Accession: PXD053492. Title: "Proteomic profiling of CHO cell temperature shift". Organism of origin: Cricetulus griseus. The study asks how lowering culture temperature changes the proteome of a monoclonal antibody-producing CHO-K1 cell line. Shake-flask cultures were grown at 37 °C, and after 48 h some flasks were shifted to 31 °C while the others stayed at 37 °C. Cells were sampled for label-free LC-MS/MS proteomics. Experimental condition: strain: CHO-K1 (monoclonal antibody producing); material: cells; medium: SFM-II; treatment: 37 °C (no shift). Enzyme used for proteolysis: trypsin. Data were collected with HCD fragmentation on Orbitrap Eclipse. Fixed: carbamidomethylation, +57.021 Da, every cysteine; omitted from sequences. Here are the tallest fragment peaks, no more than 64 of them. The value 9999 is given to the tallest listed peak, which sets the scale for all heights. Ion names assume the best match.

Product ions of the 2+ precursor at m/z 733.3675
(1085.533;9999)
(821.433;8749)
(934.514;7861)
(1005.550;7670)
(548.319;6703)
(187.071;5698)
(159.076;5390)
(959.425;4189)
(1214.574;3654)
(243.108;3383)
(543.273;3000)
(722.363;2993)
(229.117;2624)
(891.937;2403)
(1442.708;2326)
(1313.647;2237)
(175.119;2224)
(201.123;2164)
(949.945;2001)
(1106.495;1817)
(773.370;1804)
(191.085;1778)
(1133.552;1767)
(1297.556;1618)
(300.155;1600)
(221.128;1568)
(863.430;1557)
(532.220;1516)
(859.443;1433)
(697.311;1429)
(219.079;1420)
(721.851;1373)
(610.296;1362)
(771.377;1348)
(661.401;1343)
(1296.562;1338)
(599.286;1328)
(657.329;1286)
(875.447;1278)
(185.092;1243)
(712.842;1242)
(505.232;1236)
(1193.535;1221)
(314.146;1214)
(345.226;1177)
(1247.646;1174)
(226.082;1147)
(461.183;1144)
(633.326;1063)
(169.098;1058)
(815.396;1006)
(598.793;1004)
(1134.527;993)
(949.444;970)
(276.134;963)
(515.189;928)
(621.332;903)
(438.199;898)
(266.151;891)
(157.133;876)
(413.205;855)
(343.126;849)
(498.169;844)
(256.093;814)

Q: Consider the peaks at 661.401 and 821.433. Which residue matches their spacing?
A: The gap comes to 160.032. The residue that fits is cysteine (C) with carbamidomethylation, residue mass 160.031.

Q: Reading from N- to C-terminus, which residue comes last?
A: R = arginine.

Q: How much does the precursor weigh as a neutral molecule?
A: Subtract 1.00728 from the m/z and multiply the result by 2: 1464.720 Da.

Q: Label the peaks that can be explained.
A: 175.119 = y1+ +R | 548.319 = y4+ +PLY | 661.401 = y5+ +I | 821.433 = y6+ +C | 934.514 = y7+ +I | 1005.550 = y8+ +A | 1247.646 = y10+ +NQ | 219.079 = b2+ +SM | 461.183 = b4+ +NQ | 532.220 = b5+ +A | 515.189 = b5-NH3+ | 191.085 = a2+ | 314.146 = internal-NQA

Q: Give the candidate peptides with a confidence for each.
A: SMNQAICIPLYR
Assignment confidence: firm
Looks chimeric with: DALDGPSVEVEPEHTFEGLR (3+, m/z 733.02): 187.071 = b2+ | 300.155 = b3+ | 345.226 = y3+ | 621.332 = y5+ | 859.443 = y7+ | 1085.533 = y9+ | 1214.574 = y10+ | 1313.647 = y11+